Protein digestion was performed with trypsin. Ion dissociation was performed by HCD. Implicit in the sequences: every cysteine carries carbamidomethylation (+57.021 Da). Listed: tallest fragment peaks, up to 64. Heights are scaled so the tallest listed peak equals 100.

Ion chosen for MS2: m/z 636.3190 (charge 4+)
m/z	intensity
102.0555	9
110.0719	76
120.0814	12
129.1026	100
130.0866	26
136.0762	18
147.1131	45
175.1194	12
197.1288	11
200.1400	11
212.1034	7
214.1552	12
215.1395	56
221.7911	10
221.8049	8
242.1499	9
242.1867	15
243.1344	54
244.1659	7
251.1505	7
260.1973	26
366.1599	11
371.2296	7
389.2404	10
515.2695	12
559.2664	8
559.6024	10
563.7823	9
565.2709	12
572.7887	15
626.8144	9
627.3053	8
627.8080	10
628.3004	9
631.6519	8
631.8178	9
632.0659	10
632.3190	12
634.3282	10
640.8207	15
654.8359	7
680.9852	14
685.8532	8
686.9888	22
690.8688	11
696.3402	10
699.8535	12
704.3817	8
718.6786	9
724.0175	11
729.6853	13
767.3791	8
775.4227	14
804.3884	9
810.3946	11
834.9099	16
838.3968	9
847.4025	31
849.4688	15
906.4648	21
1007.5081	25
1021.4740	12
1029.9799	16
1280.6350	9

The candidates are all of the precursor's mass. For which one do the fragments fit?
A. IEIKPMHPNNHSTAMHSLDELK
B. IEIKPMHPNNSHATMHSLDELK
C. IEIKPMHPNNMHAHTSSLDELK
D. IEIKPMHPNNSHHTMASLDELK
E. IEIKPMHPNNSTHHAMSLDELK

D, namely IEIKPMHPNNSHHTMASLDELK. Number of matched b and y ions: 16 for A, 16 for B, 15 for C, 19 for D and 15 for E.

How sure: 0.99
Peak identities: imm(E) at 102.0555; imm(H) at 110.0719; y1-H2O at 129.1026; y1-NH3 at 130.0866; y1 at 147.1131; internal PN at 212.1034; a2 at 215.1395; y2-H2O at 242.1867; b2 at 243.1344; y2 at 260.1973; internal PMH at 366.1599; y3-H2O at 371.2296; y3 at 389.2404; y10-H2O²⁺ at 563.7823; y15³⁺ at 565.2709; y10²⁺ at 572.7887; precursor-H2O⁴⁺ at 631.8178; precursor-NH3⁴⁺ at 632.0659; precursor-NH3⁴⁺+i at 632.3190; y18³⁺ at 686.9888; b12²⁺ at 699.8535; y6 at 704.3817; b19³⁺ at 718.6786; y19³⁺ at 729.6853; y20³⁺ at 767.3791; y7 at 775.4227; y21³⁺ at 810.3946; y15-H2O²⁺ at 838.3968; y15²⁺ at 847.4025; b7 at 849.4688; y8 at 906.4648; y9 at 1007.5081; y18-NH3²⁺ at 1021.4740; y18²⁺ at 1029.9799